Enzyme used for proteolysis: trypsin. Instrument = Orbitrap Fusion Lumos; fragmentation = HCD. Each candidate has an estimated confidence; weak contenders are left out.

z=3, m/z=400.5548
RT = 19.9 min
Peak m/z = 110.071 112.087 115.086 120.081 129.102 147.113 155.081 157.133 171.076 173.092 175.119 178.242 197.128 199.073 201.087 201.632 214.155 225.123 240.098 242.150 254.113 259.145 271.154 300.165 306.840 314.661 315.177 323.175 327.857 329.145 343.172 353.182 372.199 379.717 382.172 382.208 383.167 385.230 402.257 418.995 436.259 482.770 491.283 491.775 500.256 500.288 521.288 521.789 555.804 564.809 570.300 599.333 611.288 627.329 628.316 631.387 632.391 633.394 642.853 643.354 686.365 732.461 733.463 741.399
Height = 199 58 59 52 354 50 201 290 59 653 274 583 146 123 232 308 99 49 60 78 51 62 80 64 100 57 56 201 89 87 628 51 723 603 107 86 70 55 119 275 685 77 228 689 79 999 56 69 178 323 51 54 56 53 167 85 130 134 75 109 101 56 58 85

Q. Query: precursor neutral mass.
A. Take the m/z, subtract 1.00728, multiply what remains by 3, and you get 1198.643 Da.

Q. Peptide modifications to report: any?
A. No.

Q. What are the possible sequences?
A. AEQLLQDARR
Estimated probability: 99%

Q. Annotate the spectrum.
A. 112.087 imm(R-NH3), 173.092 a2+, 175.119 y1+, 201.087 b2+, 201.632 y3++, 214.155 int QL-CO, 242.150 int QL, 259.145 y4++, 314.661 y5-NH3++, 323.175 y5++, 329.145 b3+, 343.172 int DAR, 379.717 y6++, 385.230 y3-NH3+, 402.257 y3+, 436.259 y7++, 491.283 y8-H2O++, 491.775 y8-NH3++, 500.256 y4-NH3+, 500.288 y8++, 555.804 y9-H2O++, 564.809 y9++, 627.329 y5-H2O+, 628.316 y5-NH3+, 741.399 y6-NH3+

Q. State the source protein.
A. Laminin subunit beta-2 (LAMB2, P55268), residues 1583 to 1592.

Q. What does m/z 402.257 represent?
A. The peak at m/z 402.257 is the ion y3+, which here means the last 3 residues (ARR), charge 1+.

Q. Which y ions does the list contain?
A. y1, y3, y4, y5, y6, y7, y8 and y9.